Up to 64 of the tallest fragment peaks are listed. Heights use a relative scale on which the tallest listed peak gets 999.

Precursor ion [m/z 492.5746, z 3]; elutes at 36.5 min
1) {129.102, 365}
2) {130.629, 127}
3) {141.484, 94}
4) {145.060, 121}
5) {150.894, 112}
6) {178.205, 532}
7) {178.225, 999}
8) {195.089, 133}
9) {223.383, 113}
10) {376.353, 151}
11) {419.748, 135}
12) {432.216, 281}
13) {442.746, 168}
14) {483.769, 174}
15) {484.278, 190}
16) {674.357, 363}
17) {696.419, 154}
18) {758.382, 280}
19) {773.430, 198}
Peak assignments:
b2: 145.060
y3: 432.216
y4: 674.357
y5: 773.430
Sequence: SGSDEVQVK(gg)QER
Match confidence: highly likely
Not ruled out: none found
Modifications: a diglycine remnant of ubiquitin on K9
Error: +0.5 ppm
Explained intensity: 21%
Bond coverage: 4 of 11
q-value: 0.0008
Protein: Complement C3 (C3, Q2UVX4)
Residues: 1569-1580
Species: Bos taurus
Order not fixed by the main ion series: S1-G2, S3-Q7, Q10-R12

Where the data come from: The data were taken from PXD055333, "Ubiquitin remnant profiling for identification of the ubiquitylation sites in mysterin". Material from Homo sapiens was analysed. Sample details: strain: HEK293T; material: cells; genotype: mysterin wild type overexpression; extract: K-ε-GG ubiquitin remnant peptide enrichment. Digestion enzyme: trypsin. The instrument was Orbitrap Fusion Lumos, and the fragmentation method was HCD.